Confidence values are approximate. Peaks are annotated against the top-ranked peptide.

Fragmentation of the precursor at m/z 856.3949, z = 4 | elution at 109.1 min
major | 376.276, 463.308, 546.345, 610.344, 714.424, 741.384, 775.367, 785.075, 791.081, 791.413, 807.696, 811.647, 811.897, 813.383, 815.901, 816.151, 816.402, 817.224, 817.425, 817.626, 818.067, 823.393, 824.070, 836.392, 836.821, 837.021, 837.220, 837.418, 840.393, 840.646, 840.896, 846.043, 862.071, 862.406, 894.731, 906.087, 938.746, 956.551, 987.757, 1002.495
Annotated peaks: 610.344 is y3, 840.646 is p-64^4 13C, 840.896 is p-64^4 13C2, 463.308 is y2, 741.384 is y4, 894.731 is b20^3, 546.345 is y3-64, 840.393 is p-64^4, 1002.495 is y6, 807.696 is b18^3, 714.424 is b4, 836.392 is y12-18^2, 956.551 is b6, 376.276 is y1
Best hit: [TMT6plex]-LEEIIEENES[Phospho]HTERTEGDNFMM[Oxidation]SK[TMT6plex] (0.45) or [TMT6plex]-LEEIIEENESHTERT[Phospho]EGDNFMM[Oxidation]SK[TMT6plex] (0.25) or [TMT6plex]-LEEIIEENESHT[Phospho]ERTEGDNFMM[Oxidation]SK[TMT6plex] (0.15)
Species: Plasmodium falciparum | Measured neutral mass: 3421.550 Da

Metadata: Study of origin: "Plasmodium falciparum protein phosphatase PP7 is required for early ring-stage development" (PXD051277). Sample organism: Plasmodium falciparum 3D7. The sample: strain: 3D7 DiCre PP7-HA:loxP; material: schizonts (saponin-lysed parasite pellet); medium: RPMI 1640 with Albumax II in human erythrocytes; extract: SMOAC phosphopeptide enrichment, basic reversed-phase fractionation; tmt channels: vehicle (DMSO) vs rapamycin-induced PP7 disruption, 5 each; fraction: fraction 4. Proteolysis was carried out with trypsin. Note that the data were acquired on Orbitrap Eclipse with CID fragmentation.